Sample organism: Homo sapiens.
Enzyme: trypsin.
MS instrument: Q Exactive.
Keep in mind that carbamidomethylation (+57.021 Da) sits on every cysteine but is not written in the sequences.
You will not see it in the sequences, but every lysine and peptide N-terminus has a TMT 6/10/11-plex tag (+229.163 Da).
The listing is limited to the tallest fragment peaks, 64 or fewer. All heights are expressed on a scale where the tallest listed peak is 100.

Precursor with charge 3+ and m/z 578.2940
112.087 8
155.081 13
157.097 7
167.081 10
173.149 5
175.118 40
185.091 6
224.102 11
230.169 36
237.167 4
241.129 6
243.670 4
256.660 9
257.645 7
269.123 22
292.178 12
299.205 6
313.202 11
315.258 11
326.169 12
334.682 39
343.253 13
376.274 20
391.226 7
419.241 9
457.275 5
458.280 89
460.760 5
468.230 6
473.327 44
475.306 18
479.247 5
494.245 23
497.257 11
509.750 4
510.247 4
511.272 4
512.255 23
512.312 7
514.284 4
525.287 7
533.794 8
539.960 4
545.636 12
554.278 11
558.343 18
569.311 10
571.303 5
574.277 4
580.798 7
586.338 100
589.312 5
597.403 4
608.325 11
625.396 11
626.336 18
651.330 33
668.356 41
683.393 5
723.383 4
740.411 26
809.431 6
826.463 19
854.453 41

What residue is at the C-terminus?
Arginine, written R.

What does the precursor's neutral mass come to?
The m/z less the proton mass (1.00728), all multiplied by 3, is 1731.860 Da.

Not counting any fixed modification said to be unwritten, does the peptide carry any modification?
Yep: phosphorylation on S10.

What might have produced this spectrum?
{"LDQPGNLPGS(ph)NRR": "firm, 99%"}

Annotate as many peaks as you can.
- 175.118: y1
- 343.253: b1
- 458.280: b2
- 586.338: b3
- 683.393: b4
- 740.411: b5
- 854.453: b6
- 514.284: y4-H3PO4
- 257.645: y4-H3PO4^2
- 571.303: y5-H3PO4
- 668.356: y6-H3PO4
- 334.682: y6-H3PO4^2
- 391.226: y7-H3PO4^2
- 525.287: y10-H3PO4^2
- 589.312: y11-H3PO4^2
- 569.311: b3-NH3
- 723.383: b5-NH3
- 315.258: a1
- 558.343: a3
- 826.463: a6
- 545.636: prec-H3PO4^3
- 155.081: internal PG
- 269.123: internal PGN
- 112.087: Imm-R-NH3
- 230.169: whole tag